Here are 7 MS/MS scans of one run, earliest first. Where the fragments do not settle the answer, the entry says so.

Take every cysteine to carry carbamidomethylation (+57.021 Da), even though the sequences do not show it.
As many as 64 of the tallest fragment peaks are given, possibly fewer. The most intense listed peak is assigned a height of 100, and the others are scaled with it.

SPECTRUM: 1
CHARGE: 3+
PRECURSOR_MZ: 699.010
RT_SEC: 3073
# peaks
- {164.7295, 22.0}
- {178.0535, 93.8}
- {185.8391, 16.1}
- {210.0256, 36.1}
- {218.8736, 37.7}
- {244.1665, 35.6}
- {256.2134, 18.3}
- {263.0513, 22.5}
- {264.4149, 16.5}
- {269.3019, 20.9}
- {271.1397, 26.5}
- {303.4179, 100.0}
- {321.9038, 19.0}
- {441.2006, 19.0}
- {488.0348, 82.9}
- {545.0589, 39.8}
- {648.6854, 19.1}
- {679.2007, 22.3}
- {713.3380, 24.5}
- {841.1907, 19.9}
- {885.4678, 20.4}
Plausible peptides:
1. AAQVEGLGAGNDLHSDVSEPK selected as M+1: 0.60
Fragment matches: y2 244.1665; b3 271.1397; y8-NH3^2 441.2006; y14^2 713.3380

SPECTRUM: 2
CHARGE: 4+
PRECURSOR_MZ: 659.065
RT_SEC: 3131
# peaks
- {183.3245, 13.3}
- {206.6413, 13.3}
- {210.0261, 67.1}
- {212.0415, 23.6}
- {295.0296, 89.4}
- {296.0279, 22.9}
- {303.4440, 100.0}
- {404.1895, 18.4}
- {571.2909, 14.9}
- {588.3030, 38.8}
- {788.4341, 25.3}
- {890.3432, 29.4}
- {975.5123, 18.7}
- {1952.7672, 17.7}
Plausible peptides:
1. YINHSCDPNAETQKWTVNGELR selected as M+1: 0.60
Fragment matches: y5-NH3 571.2909; y5 588.3030; y7 788.4341; b7 890.3432

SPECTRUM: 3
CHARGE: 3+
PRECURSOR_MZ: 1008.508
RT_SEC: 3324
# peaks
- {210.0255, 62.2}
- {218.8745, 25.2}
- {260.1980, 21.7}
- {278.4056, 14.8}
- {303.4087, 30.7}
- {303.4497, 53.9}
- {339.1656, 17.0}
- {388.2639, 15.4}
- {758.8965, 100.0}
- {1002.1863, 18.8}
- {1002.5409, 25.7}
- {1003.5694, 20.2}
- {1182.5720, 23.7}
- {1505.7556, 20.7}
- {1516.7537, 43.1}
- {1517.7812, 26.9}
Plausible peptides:
1. AGTSTLKLESDDSSLPECKNASATGIQLK selected as M+2: 0.50
2. AGTSTLKLESDDSSLPECKN(+0.98)ASATGIQLK selected as M+1: 0.10
A deamidated peptide is hard to tell from a heavier isotope of the unmodified one.
Fragment matches (first sequence): y2 260.1980; y14^2 758.8965; y10 1002.5409; b15 1505.7556; y14 1516.7537

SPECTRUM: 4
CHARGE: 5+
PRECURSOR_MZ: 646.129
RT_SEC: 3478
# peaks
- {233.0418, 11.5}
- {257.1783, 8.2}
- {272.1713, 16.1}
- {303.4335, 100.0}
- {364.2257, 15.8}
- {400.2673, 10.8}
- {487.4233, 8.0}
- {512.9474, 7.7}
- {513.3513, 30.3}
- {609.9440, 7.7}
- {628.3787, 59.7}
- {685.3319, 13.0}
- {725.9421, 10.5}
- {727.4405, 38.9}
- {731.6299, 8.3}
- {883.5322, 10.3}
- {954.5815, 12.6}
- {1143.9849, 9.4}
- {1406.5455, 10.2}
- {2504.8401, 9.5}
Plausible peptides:
1. LGMNIVKSEHEELQHSYGMSAGVVDIKPR selected as M+2: 0.45
2. LGMN(+0.98)IVKSEHEELQHSYGMSAGVVDIKPR selected as M+1: 0.35
3. LGMNIVKSEHEELQ(+0.98)HSYGMSAGVVDIKPR selected as M+1: 0.10
A deamidated peptide is hard to tell from a heavier isotope of the unmodified one.
Fragment matches (first sequence): y4^2 257.1783; y2 272.1713; y6^2 364.2257; y3 400.2673; y4 513.3513; y5 628.3787; y6 727.4405; y8 883.5322; y9 954.5815

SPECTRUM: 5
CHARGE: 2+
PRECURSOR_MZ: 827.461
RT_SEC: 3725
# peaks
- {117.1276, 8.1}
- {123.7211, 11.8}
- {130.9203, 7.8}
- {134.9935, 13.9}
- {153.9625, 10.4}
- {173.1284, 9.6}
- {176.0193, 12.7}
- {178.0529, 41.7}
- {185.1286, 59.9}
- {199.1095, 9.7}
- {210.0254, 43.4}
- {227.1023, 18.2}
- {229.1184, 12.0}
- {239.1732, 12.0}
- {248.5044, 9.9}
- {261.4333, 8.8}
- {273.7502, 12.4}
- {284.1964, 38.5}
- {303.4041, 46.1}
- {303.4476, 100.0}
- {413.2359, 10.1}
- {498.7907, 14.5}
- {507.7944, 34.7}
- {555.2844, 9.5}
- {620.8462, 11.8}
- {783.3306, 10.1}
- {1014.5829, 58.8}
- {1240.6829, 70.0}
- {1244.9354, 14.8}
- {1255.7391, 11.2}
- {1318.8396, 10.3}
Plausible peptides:
1. LAVEPEPQTLDLSIK selected as M+1: 0.80
Fragment matches: b2 185.1286; int EP-CO 199.1095; int EP 227.1023; int VE 229.1184; b3 284.1964; b4 413.2359; y9-H2O^2 498.7907; y9^2 507.7944; y11^2 620.8462; y9 1014.5829; y11 1240.6829

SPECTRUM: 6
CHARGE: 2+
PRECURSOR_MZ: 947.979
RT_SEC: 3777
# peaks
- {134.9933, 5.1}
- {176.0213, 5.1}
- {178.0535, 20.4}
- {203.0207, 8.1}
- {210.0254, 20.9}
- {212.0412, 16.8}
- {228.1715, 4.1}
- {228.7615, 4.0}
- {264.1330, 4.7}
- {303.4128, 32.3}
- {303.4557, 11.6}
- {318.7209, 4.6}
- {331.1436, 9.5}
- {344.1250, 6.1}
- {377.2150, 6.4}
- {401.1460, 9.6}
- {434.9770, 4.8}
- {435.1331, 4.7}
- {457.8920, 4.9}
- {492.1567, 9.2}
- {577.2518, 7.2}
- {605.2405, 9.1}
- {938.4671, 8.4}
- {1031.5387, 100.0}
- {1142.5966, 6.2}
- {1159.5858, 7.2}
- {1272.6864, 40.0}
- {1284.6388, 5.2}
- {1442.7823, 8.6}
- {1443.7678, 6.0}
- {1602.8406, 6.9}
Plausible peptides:
1. QYCGILQPSLIEDTTR selected as M+1: 0.90
Fragment matches: a2 264.1330; int CGI 331.1436; y3 377.2150; b3-NH3 435.1331; b4-NH3 492.1567; b5-NH3 605.2405; p-H2O^2 938.4671; y9 1031.5387; y10 1159.5858; y11 1272.6864; y13 1442.7823; y14 1602.8406

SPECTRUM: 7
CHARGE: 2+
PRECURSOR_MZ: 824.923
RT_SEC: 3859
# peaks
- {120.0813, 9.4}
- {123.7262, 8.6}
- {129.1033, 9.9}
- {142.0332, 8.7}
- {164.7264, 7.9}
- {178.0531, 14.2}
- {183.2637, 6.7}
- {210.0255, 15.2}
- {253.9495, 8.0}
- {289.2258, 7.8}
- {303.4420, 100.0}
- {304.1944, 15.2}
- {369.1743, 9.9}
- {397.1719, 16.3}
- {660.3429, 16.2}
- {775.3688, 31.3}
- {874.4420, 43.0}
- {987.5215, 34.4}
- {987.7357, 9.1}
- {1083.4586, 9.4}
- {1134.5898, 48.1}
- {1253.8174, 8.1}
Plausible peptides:
1. EGLDVFIVDNANVSR selected as M+1: 0.90
Fragment matches: F immonium 120.0813; b4-H2O 397.1719; y6 660.3429; y7 775.3688; y8 874.4420; y9 987.5215; y10 1134.5898

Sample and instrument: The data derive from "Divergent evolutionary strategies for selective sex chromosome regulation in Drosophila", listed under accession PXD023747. The analysed material came from Drosophila virilis. Conditions of this sample: treatment: FLAG-only control pull-down; extract: anti-FLAG affinity purification, on-bead tryptic digest. Digest: trypsin. Measured on Q Exactive HF (HCD).